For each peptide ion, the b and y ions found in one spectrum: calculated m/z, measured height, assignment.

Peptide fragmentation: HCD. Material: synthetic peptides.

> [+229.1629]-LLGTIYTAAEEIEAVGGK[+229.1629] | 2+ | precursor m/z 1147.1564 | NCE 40
343.254  100 [b1]
376.276  37 [y1]
433.297  11 [y2]
456.338  59 [b2]
490.319  25 [y3]
513.360  9 [b3]
589.387  10 [y4]
614.407  23 [b4]
660.424  19 [y5]
727.492  14 [b5]
789.467  10 [y6]
890.555  12 [b6]
902.551  14 [y7]
991.603  11 [b7]
1031.593  6 [y8]
1062.640  5 [b8]
1133.677  5 [b9]
1262.719  7 [b10]
1391.762  6 [b11]

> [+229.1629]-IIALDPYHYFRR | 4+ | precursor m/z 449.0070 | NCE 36
175.119  33 [y1]
321.180  2 [y4++]
343.254  43 [b1]
346.847  7 [y7+++]
389.709  21 [y5++]
456.338  57 [b2]
471.241  24 [y6++]
478.288  3 [y3]
519.767  100 [y7++]
527.375  75 [b3]
577.281  5 [y8++]
640.460  7 [b4]
641.352  6 [y4]
755.486  8 [b5]
778.411  3 [y5]

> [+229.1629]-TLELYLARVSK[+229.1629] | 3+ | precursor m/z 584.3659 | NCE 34
331.218  23 [b1]
359.742  6 [y4++]
376.276  26 [y1]
395.261  13 [y5++]
444.302  15 [b2]
451.803  9 [y6++]
463.308  77 [y2]
533.335  7 [y7++]
562.376  66 [y3]
573.345  61 [b3]
589.877  100 [y8++]
595.361  58 [b8++]
644.895  3 [b9++]
654.398  27 [y9++]
686.429  53 [b4]
688.411  10 [b10++]
710.940  42 [y10++]
849.492  49 [b5]
962.576  10 [b6]
1033.613  5 [b7]

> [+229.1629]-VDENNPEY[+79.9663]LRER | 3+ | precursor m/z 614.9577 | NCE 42
175.119  52 [y1]
230.635  7 [y3++]
287.177  11 [y4++]
304.162  22 [y2]
329.239  37 [b1]
408.692  21 [y5++]
444.266  100 [b2]
460.263  6 [y3]
521.740  66 [y7++]
573.308  69 [b3]
578.761  7 [y8++]
635.782  2 [y9++]
687.351  72 [b4]
700.304  3 [y10++]
757.817  2 [y11++]
770.356  3 [b10++]
801.394  38 [b5]
816.376  17 [y5]
834.877  3 [b11++]
945.419  11 [y6]
1027.489  4 [b7]
1042.472  17 [y7]
1156.515  1 [y8]

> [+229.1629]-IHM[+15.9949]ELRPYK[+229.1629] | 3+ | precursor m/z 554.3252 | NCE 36
240.660  4 [b2++]
314.178  4 [b3++]
318.700  17 [y3++]
343.254  34 [b1]
376.276  37 [y1]
378.699  11 [b4++]
396.750  3 [y4++]
435.241  2 [b5++]
453.292  100 [y5++]
480.313  30 [b2]
513.292  9 [b6++]
517.813  8 [y6++]
539.339  12 [y2]
591.331  2 [y7++]
627.349  3 [b3]
636.392  85 [y3]
659.861  7 [y8++]
756.391  9 [b4]
869.475  2 [b5]

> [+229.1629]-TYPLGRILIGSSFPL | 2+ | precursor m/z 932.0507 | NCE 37
229.155  100 [y2]
331.218  35 [b1]
376.223  5 [y3]
494.281  24 [b2]
515.816  1 [b7++]
572.358  7 [b8++]
591.334  2 [b3]
628.900  7 [b9++]
657.411  4 [b10++]
700.927  13 [b11++]
704.418  6 [b4]
744.443  39 [b12++]
761.440  3 [b5]
817.977  20 [b13++]
866.503  3 [b14++]
917.541  2 [b6]
1143.709  2 [b8]
1159.683  2 [y11]
1272.767  1 [y12]
1313.814  1 [b10]
1369.820  14 [y13]
1400.846  1 [b11]
1487.878  4 [b12]
1532.884  4 [y14]
1634.947  4 [b13]

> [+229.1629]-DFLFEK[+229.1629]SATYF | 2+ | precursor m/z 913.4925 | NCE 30
329.150  3 [y2]
345.197  33 [b1]
492.266  20 [b2]
605.350  23 [b3]
619.863  28 [b6++]
663.379  24 [b7++]
698.897  56 [b8++]
749.421  100 [b9++]
752.418  12 [b4]
830.953  74 [b10++]
881.461  18 [b5]
945.524  16 [y6]
1074.567  9 [y7]
1221.635  14 [y8]
1238.719  2 [b6]
1325.751  2 [b7]
1334.719  7 [y9]
1481.788  8 [y10]